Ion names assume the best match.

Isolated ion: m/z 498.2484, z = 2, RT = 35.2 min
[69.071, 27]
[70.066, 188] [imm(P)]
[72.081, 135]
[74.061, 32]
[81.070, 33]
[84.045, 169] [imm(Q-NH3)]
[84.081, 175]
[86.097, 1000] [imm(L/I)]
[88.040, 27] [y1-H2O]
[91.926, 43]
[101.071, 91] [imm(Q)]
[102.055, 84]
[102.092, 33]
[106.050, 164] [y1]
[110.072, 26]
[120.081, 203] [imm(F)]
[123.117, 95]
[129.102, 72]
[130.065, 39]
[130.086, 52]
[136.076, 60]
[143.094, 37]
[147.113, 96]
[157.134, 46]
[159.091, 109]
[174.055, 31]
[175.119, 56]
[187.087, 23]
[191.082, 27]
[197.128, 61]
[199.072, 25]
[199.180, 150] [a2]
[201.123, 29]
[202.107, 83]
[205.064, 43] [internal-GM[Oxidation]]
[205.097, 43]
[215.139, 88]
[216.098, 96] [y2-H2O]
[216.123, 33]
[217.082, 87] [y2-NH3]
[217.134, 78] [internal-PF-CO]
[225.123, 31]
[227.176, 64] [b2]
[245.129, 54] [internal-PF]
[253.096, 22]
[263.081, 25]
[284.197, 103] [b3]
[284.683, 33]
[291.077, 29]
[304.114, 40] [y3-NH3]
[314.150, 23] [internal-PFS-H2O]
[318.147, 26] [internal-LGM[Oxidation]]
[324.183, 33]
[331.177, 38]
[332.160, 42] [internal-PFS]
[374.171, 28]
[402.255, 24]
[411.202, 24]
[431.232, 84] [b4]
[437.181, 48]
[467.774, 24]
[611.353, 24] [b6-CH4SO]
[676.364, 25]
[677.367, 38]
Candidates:
- LLGM[Oxidation]PFSQS [95%]
Precursor mass error: +2.9 ppm | Bond coverage: 4 of 8 | Protein: Large ribosomal subunit protein uL5 (rplE, A3DJI4) | Residues: 174-182 | Organism: Acetivibrio thermocellus

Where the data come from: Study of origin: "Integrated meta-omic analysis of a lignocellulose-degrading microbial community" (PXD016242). Recorded for this sample: organism: SEM1b microbial consortium (Ruminiclostridium thermocellum, Coprothermobacter proteolyticus, Methanothermobacter thermautotrophicus and others); material: cells from culture; medium: spruce cellulose medium; time: 13 h. Digested with trypsin. Instrument used: Q Exactive. Fragmentation used: HCD.